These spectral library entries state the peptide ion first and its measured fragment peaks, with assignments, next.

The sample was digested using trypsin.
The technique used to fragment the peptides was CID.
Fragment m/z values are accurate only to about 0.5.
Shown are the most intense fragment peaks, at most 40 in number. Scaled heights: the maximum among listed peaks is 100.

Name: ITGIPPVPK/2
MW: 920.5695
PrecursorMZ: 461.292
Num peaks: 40
187.1 4 a2
215.1 10 b2
223.1 2
244.1 4
272.0 2 b3
290.0 2
357.1 11 a4
358.1 3
370.9 4
385.1 17 b4
386.1 5 b4 isotope
401.6 6
428.9 4
430.2 2
432.1 3
439.3 4
442.8 3
443.9 3
444.9 100
446.0 3
450.5 3
452.3 27 parent-H2O^2
453.3 8
455.1 6
475.2 3
537.1 32 y5
538.1 10 y5 isotope
539.2 2
543.0 2
579.1 5 b6
597.3 5
599.1 4
650.0 2
658.1 3
671.1 2
678.2 4 b7
680.1 2
707.2 24 y7
708.2 10 y7 isotope
709.2 4
Reliability: 98%

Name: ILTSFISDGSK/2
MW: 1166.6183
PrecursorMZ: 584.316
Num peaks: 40
199.1 9 a2
227.1 12 b2
320.1 11
433.0 8
460.9 11
462.2 9 y9-H2O^2
488.4 6
493.0 8 y5
502.9 8
522.7 79
544.0 8
549.2 11
552.1 8
553.1 8
561.0 8
562.2 11 b5
565.0 14
566.3 20
567.2 11
571.9 15
573.0 9
575.2 100 parent-H2O^2
576.0 41
577.1 10
606.1 10 y6
607.1 6
654.6 8
662.4 6
735.1 15 y7-H2O
736.2 6
753.2 13 y7
754.1 7 y7 isotope
783.4 21
784.3 8
840.2 6 y8
848.2 8
849.2 7
941.2 36 y9
942.2 20 y9 isotope
943.1 6
Reliability: 99%